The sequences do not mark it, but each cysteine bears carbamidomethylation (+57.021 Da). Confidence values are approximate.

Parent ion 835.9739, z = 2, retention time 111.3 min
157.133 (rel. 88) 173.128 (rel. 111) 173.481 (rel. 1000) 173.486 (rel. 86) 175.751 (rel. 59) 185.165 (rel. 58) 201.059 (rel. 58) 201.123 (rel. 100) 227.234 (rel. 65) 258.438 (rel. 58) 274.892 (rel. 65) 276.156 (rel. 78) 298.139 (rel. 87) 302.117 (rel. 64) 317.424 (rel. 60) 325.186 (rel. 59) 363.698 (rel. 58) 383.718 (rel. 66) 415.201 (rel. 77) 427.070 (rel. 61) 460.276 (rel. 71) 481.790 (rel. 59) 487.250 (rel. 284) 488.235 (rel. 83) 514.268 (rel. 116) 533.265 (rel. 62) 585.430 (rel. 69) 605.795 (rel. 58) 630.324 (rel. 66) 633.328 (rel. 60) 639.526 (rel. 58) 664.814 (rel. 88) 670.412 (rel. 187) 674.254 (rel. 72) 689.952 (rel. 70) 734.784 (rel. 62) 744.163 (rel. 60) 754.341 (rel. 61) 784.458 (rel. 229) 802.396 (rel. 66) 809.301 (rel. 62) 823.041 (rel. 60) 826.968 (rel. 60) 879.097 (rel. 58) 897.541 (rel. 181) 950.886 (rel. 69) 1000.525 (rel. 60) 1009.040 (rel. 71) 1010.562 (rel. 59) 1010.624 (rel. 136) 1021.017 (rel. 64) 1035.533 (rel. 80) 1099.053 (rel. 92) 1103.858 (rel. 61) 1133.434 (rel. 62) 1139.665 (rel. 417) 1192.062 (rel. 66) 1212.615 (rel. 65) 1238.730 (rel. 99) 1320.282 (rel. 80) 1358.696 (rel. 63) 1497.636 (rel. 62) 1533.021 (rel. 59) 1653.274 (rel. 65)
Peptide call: ISMTVELINPIAIEK - almost certain, 99%
Calculated monoisotopic mass: 1669.9324 Da; Precursor error: +0.5 ppm; Bonds covered: 9 of 14; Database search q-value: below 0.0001; Species: Chlamydomonas reinhardtii
Ion assignments: {"276.156": "y2 +EK", "460.276": "y4 +AI", "670.412": "y6 +PI", "784.458": "y7 +N", "897.541": "y8 +I", "1010.624": "y9 +L", "1139.665": "y10 +E", "1238.730": "y11 +V", "201.123": "b2 +IS", "415.201": "b4-H2O", "514.268": "b5-H2O", "173.128": "a2", "826.968": "p-H2O++", "325.186": "internal-INP"}

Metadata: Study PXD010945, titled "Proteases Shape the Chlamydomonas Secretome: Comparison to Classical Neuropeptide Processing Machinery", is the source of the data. Species of origin: Chlamydomonas reinhardtii. Sample conditions: material: soluble secretome of mating gametes; extract: SDS-PAGE gel slice, tryptic digest. Digestion of the proteins employed trypsin. Fragment spectra were generated by HCD and measured on Orbitrap Fusion.